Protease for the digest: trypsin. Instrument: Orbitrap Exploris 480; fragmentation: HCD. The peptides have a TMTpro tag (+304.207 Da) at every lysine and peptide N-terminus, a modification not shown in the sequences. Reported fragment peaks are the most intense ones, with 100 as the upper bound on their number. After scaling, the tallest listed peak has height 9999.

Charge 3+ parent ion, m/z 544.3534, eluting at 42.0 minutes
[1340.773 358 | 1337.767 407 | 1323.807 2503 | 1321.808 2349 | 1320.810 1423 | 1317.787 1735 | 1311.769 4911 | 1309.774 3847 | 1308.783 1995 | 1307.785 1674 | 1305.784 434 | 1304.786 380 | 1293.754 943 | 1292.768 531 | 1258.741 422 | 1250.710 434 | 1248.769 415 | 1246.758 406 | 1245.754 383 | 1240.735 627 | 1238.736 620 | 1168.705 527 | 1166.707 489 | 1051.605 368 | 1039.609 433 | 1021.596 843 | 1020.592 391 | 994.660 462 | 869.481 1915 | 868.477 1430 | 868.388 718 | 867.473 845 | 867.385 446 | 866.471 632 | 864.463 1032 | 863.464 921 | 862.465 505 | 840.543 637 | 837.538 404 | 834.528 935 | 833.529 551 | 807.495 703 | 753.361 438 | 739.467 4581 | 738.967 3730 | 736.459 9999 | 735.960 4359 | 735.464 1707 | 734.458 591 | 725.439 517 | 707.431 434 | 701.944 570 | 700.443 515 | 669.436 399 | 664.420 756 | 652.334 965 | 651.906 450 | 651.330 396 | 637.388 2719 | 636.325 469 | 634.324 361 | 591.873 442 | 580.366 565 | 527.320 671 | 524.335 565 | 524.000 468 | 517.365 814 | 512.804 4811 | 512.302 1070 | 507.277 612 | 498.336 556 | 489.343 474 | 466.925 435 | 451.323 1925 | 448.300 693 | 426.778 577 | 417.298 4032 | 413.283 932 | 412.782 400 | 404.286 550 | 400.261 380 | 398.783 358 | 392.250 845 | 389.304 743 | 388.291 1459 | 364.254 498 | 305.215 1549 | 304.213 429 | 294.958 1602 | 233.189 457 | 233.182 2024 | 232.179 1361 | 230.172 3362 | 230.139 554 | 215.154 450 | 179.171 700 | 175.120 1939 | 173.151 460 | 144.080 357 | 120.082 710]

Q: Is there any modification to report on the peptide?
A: No reportable modification.

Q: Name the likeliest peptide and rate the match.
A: SKAVGEK (98%)

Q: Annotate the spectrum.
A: [(451.32, "y1"), (580.37, "y2"), (637.39, "y3"), (736.46, "y4"), (807.50, "y5"), (392.25, "b1"), (412.78, "b2++"), (448.30, "b3++"), (994.66, "b4"), (364.25, "a1"), (305.22, "intact tag")]

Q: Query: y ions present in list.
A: y1, y2, y3, y4 and y5.